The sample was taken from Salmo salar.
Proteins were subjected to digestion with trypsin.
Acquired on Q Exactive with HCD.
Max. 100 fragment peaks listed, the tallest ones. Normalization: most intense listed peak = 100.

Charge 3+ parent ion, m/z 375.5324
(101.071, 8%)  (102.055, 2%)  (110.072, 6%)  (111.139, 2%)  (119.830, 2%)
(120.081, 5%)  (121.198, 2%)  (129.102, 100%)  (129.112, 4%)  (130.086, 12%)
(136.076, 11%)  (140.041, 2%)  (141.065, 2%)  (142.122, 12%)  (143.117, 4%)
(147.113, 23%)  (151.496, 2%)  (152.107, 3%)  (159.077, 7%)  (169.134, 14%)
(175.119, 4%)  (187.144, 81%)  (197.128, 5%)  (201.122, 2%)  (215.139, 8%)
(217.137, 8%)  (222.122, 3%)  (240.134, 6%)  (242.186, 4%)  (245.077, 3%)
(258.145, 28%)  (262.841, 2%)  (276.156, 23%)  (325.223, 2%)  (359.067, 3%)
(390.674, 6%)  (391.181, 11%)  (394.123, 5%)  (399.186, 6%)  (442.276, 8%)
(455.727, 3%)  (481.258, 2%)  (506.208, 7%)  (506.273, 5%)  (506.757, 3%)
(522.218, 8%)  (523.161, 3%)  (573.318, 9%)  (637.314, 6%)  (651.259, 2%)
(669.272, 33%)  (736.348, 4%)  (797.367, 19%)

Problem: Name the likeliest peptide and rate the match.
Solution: ITLKYDDEK
Probability: 0.99

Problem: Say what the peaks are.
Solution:
102.055 Imm-E
129.102 y1-H2O+
130.086 y1-NH3+
136.076 Imm-Y
147.113 y1+
187.144 a2+
197.128 b2-H2O+
215.139 b2+
242.186 internal LK
245.077 internal DE
258.145 y2-H2O+
276.156 y2+
390.674 y6-NH3++
391.181 y3+
394.123 internal YDD
399.186 y6++
455.727 y7++
506.208 y4+
522.218 internal KYDD
651.259 y5-H2O+
669.272 y5+
797.367 y6+